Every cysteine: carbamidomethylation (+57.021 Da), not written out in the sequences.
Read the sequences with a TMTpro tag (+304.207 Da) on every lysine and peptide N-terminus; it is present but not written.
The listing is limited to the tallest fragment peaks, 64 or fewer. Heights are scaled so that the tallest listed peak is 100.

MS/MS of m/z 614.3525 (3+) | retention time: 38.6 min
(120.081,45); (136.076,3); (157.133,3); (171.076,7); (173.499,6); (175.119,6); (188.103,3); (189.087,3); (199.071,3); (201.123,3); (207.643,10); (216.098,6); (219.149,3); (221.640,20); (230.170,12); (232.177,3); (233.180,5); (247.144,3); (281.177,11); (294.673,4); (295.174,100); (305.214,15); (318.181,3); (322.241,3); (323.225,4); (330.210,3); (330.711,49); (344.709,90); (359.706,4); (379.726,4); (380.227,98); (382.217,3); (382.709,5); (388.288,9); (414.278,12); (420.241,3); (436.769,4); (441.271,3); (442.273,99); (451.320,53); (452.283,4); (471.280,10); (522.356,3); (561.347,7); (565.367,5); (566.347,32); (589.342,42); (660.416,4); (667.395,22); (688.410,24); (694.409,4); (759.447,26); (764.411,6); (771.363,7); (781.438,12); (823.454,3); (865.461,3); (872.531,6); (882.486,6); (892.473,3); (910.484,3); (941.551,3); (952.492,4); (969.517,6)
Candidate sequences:
- HFVALSTNTDK (0.99)
PTMs: only the fixed ones
Molecular formula: C70[13C]14H135N17[15N]4O24
Monoisotopic mass: 1840.0340 Da
Precursor error: +0.9 ppm
Backbone bonds with an ion: 10 of 10
Species: Rattus norvegicus
Measured neutral mass: 1840.036 Da
Residues whose order the peaks leave open: none
Labelled peaks:
| m/z | ion |
|---|---|
| 120.081 | immonium F |
| 171.076 | ST-H2O internal |
| 188.103 | TN-CO internal |
| 189.087 | ST internal |
| 201.123 | LS internal |
| 216.098 | TN internal |
| 219.149 | FV-CO internal |
| 221.640 | b1(2+) |
| 247.144 | FV internal |
| 295.174 | b2(2+) |
| 305.214 | intact tag |
| 318.181 | FVA internal |
| 344.709 | b3(2+) |
| 380.227 | b4(2+) |
| 382.217 | y4-H2O(2+) |
| 382.709 | y4-NH3(2+) |
| 414.278 | a1 |
| 436.769 | b5(2+) |
| 442.273 | b1 |
| 451.320 | y1 |
| 471.280 | b6-H2O(2+) |
| 561.347 | a2 |
| 566.347 | y2 |
| 589.342 | b2 |
| 660.416 | a3 |
| 667.395 | y3 |
| 688.410 | b3 |
| 759.447 | b4 |
| 764.411 | y4-NH3 |
| 781.438 | y4 |
| 865.461 | y5-NH3 |
| 872.531 | b5 |
| 882.486 | y5 |
| 941.551 | b6-H2O |
| 952.492 | y6-NH3 |
| 969.517 | y6 |

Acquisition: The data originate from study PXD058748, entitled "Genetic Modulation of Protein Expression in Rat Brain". Taxonomy: Rattus norvegicus. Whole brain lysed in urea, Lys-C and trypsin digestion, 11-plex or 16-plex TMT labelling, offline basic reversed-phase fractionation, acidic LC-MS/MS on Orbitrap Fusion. Recorded for this sample: material: whole brain. Enzyme used for proteolysis: trypsin. Spectra were recorded on Orbitrap Fusion using HCD fragmentation.